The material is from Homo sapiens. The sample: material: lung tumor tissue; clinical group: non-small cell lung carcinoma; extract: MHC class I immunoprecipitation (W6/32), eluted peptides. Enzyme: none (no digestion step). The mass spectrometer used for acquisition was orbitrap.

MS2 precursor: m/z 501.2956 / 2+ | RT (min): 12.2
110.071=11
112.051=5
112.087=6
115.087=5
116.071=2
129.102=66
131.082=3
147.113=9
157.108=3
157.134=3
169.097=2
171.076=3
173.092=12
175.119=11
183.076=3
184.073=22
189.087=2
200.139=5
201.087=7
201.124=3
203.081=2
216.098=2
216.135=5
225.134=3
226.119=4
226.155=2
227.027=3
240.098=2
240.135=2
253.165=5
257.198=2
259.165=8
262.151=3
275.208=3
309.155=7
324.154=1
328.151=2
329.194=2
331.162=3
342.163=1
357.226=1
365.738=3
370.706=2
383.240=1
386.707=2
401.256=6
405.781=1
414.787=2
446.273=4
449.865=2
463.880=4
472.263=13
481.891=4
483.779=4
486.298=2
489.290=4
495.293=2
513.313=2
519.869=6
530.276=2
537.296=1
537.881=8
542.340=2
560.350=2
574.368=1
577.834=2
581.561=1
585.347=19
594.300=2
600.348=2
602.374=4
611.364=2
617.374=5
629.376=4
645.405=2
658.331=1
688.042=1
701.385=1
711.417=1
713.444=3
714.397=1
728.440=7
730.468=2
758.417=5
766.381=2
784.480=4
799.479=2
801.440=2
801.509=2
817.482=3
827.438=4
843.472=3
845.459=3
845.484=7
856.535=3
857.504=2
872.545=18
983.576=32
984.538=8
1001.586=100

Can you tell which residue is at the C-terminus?
R, arginine.

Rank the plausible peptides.
EAAKIARSR, probability 0.99

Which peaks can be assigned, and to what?
112.09 -> Imm-R-NH3; 157.11 -> y1-H2O; 173.09 -> a2; 175.12 -> y1; 183.08 -> b2-H2O; 201.09 -> b2; 262.15 -> y2; 357.23 -> y6-NH3++; 365.74 -> y6++; 401.26 -> y7++; 472.26 -> y4-NH3; 489.29 -> y4; 495.29 -> b5-H2O; 585.35 -> y5-NH3; 602.37 -> y5; 713.44 -> y6-NH3; 730.47 -> y6; 784.48 -> y7-NH3; 801.51 -> y7; 872.55 -> y8; 1001.59 -> p
Probable second peptide in the scan: RTVGVSKKK, 2+, precursor 501.82. Ions: 147.11 -> y1; 275.21 -> y2; 513.31 -> b5; 600.35 -> b6; 728.44 -> b7; 856.54 -> b8